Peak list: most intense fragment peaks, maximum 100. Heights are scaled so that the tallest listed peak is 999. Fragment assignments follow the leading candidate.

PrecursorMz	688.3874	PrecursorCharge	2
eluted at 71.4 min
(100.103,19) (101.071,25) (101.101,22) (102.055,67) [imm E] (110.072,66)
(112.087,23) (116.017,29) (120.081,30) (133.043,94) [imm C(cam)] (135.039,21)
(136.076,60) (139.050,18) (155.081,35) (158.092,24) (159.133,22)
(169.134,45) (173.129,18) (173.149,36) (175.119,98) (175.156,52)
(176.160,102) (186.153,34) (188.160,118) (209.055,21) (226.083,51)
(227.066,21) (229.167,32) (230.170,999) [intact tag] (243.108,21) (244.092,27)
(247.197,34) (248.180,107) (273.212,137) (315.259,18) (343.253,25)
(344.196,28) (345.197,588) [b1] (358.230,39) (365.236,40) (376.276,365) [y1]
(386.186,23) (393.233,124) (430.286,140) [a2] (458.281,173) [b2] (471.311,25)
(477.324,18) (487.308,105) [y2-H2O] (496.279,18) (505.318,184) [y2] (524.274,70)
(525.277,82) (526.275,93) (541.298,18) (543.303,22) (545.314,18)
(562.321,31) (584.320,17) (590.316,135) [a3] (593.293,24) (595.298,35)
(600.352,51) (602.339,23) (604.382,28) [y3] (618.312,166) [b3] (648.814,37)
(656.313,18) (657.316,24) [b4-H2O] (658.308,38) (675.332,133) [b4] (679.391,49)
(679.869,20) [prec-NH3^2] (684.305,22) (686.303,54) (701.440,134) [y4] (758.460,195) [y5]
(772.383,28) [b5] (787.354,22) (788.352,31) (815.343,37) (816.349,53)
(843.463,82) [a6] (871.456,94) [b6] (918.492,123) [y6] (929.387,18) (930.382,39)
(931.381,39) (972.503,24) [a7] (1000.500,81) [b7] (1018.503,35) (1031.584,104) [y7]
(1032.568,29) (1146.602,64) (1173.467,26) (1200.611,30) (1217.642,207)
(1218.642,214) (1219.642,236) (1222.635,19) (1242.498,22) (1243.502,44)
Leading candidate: [+229.1629]-DLC[+57.0215]GPVEK[+229.1629] [0.99]
Modified residues: a TMT 6/10/11-plex tag on the N-terminus, carbamidomethylation on C3 and a TMT 6/10/11-plex tag on K8
Chemical formula: C54[13C]8H104N12[15N]2O18S
Precursor error: +1.4 ppm
Share of listed intensity explained: 53%
Backbone bonds with an ion: 7 of 7
Source protein: Lipocalin/cytosolic fatty-acid binding domain-containing protein (A0A8C0NNL4)
Residues: 295-302
Organism: Canis lupus

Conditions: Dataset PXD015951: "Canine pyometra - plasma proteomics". The sample material stems from Canis lupus familiaris. Conditions of this sample: material: blood plasma. For digestion, trypsin was used. Instrument used: Q Exactive Plus.